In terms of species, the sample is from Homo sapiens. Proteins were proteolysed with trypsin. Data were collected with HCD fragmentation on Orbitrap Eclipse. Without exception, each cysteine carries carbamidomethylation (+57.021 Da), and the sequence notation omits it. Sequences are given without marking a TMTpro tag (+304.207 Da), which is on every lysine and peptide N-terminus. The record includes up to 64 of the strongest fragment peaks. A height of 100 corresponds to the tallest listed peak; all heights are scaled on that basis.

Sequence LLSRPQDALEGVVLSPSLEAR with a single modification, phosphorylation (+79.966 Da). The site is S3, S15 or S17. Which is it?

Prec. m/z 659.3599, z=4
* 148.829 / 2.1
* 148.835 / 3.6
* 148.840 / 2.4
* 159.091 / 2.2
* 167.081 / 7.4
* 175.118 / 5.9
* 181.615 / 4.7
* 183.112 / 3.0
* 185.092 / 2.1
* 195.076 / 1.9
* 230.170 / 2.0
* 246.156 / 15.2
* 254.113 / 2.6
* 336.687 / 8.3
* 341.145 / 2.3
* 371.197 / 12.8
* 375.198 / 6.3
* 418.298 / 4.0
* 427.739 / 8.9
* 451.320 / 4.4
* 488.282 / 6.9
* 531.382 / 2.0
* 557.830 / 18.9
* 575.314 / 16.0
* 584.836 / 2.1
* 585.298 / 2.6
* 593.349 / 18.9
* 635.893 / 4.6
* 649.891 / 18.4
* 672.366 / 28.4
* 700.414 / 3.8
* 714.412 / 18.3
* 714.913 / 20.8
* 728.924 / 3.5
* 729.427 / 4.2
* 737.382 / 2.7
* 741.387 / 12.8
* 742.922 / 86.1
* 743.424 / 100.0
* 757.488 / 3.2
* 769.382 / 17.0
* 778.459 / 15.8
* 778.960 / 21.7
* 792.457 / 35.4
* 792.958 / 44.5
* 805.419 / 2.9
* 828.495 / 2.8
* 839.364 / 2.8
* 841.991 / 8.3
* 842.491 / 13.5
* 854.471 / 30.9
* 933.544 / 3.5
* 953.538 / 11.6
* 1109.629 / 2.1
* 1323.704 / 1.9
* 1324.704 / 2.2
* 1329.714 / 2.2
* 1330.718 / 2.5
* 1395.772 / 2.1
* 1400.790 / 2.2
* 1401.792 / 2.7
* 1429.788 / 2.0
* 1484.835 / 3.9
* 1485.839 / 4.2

site: S15 | peptide: LLSRPQDALEGVVLS[+79.9663]PSLEAR. The fragment evidence, y6^2 at 336.687, y5 at 575.314 and y6 at 672.366, agrees with S15 but not with S17. Looking at b8^2 at 593.349, b11^2 at 742.922 and b12^2 at 792.457, the match is with S15, not with S3.

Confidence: 99%
Fragment ions:
* 167.081 = int. PS-H2O
* 175.118 = y1
* 185.092 = int. PS
* 246.156 = y2
* 336.687 = y6^2
* 341.145 = int. PQD
* 371.197 = y7-H3PO4^2
* 375.198 = y3
* 418.298 = b1
* 427.739 = y8-H3PO4^2
* 488.282 = y4
* 531.382 = b2
* 557.830 = b7^2
* 575.314 = y5
* 584.836 = b8-NH3^2
* 593.349 = b8^2
* 649.891 = b9^2
* 672.366 = y6
* 714.412 = b10^2
* 714.913 = b10^2 13C
* 741.387 = y7-H3PO4
* 742.922 = b11^2
* 743.424 = b11^2 13C
* 757.488 = b4-NH3
* 792.457 = b12^2
* 792.958 = b12^2 13C
* 839.364 = y7
* 841.991 = b13^2
* 842.491 = b13^2 13C
* 854.471 = y8-H3PO4
* 953.538 = y9-H3PO4
* 1109.629 = y11-H3PO4
* 1484.835 = b11
* 1485.839 = b11 13C